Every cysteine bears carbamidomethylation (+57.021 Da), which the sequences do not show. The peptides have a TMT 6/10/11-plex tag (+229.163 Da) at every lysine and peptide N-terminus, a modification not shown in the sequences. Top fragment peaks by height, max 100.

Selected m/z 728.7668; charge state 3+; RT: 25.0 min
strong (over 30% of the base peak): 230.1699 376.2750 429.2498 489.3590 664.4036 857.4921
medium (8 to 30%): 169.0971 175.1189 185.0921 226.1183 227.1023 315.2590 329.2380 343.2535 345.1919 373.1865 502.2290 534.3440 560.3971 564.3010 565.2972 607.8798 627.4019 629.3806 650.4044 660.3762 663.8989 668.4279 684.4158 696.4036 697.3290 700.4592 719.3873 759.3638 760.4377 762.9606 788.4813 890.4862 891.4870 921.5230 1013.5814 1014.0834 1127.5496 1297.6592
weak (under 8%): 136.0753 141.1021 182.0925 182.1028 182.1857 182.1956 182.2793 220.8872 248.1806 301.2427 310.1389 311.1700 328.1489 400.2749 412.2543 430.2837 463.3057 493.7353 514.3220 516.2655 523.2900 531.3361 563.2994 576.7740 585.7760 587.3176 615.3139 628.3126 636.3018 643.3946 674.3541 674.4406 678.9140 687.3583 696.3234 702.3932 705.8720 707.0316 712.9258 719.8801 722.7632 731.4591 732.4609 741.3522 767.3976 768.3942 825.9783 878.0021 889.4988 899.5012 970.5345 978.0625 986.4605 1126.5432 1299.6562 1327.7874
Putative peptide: ISTEPAAAKPPEASK - almost certain
Modified residues: only the fixed ones; Formula: C89[13C]12H169N20[15N]3O29; Theoretical neutral mass: 2183.2770 Da; Matched intensity: 48%; Bonds covered: 12 of 14; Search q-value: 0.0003; Observed mass: 2183.279 Da; Residues the ladder does not order: P5-A6, P11-E12
Interpreted peaks:
mz,ion
376.2750,y1
463.3057,y2
534.3440,y3
760.4377,y5
857.4921,y6
429.2498,y6 2+
607.8798,y7 2+
643.3946,y8 2+
678.9140,y9 2+
762.9606,y11 2+
878.0021,y13 2+
921.5230,y14 2+
343.2535,b1
430.2837,b2
531.3361,b3
660.3762,b4
899.5012,b7
970.5345,b8
1327.7874,b9
664.4036,b9 2+
712.9258,b10 2+
825.9783,b12 2+
315.2590,a1
722.7632,prec-H2O 3+
310.1389,int(TEP-H2O)
311.1700,int(PAAA)
328.1489,int(TEP)
668.4279,int(PAAAK)
230.1699,tag ion

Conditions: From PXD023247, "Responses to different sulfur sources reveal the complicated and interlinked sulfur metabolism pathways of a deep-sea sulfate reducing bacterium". Sample species: Oceanidesulfovibrio marinus. Sample details: run type: fraction series; strain: CS1; material: cells. Protein digestion was performed with trypsin. Instrument used: Q Exactive Plus. Fragmentation used: HCD.